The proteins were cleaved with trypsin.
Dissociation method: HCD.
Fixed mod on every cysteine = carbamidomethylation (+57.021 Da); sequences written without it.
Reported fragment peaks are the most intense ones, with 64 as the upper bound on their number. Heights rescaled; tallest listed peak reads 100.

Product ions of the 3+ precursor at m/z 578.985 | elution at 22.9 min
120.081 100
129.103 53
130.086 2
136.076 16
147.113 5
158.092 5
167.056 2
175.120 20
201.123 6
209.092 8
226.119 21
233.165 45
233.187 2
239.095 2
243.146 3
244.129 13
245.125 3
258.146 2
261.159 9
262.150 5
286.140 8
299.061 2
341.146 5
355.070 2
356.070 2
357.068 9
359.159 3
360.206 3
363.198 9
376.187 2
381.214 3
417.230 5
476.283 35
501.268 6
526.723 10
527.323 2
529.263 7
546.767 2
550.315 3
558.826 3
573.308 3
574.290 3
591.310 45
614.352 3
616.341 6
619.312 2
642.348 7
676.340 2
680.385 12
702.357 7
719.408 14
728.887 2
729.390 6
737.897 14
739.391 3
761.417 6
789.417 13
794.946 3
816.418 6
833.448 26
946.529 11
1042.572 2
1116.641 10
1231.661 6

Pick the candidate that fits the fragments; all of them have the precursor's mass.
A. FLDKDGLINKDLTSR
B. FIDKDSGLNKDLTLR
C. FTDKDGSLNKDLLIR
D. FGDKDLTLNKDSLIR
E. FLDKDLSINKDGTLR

Candidate A, FLDKDGLINKDLTSR. Matching the b and y ions to the spectrum gives 21 for A, 10 for B, 1 for C, 2 for D and 10 for E.

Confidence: secure, 99%
Marked peaks:
* 120.081 = F immonium
* 158.092 = y1-NH3+
* 175.120 = y1+
* 233.165 = a2+
* 243.146 = b2-H2O+
* 244.129 = b4-NH3++
* 245.125 = y2-NH3+
* 261.159 = b2+
* 262.150 = y2+
* 286.140 = int. DGL
* 359.159 = int. DKD
* 360.206 = y6++
* 363.198 = y3+
* 376.187 = b3+
* 417.230 = y7++
* 476.283 = y4+
* 550.315 = y10-NH3++
* 558.826 = y10++
* 573.308 = p-NH3+++
* 574.290 = y5-NH3+
* 591.310 = y5+
* 616.341 = y11++
* 619.312 = b5+
* 676.340 = b6+
* 680.385 = y12++
* 719.408 = y6+
* 728.887 = b13-NH3++
* 729.390 = y13-NH3++
* 737.897 = y13++
* 761.417 = a7+
* 789.417 = b7+
* 816.418 = y7-NH3+
* 833.448 = y7+
* 946.529 = y8+
* 1042.572 = y9-NH3+
* 1116.641 = y10+
* 1231.661 = y11+